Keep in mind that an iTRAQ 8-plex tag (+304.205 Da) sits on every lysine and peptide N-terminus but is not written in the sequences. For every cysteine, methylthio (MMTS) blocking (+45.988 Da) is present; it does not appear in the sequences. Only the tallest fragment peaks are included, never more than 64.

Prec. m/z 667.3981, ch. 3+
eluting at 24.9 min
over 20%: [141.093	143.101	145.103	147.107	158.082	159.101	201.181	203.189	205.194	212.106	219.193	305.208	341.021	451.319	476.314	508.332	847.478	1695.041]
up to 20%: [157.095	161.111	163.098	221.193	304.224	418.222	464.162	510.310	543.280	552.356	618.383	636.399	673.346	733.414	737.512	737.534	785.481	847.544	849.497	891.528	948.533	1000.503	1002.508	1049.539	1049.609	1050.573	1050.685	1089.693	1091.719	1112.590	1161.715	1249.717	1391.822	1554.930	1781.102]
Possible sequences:
1) KVDTTPNQGK (confident)
Modified residues: only the fixed ones
Calculated mass: 1999.1830 Da
Precursor error: -5.3 ppm
Intensity explained: 18%
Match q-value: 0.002
Protein match: Ribosome-binding protein 1 (RRBP1, Q9P2E9)
Location: 271-280
Fragment ions: y1 at 451.319, b3++ at 476.314, y2 at 508.332, y3 at 636.399, y4-NH3 at 733.414, b1 at 737.512, y5 at 847.478, y6 at 948.533, y7 at 1049.609

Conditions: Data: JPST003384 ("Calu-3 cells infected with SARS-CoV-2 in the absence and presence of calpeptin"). Material from Homo sapiens was analysed. The digestion used trypsin. The experiment used TripleTOF 5600 as its mass spectrometer.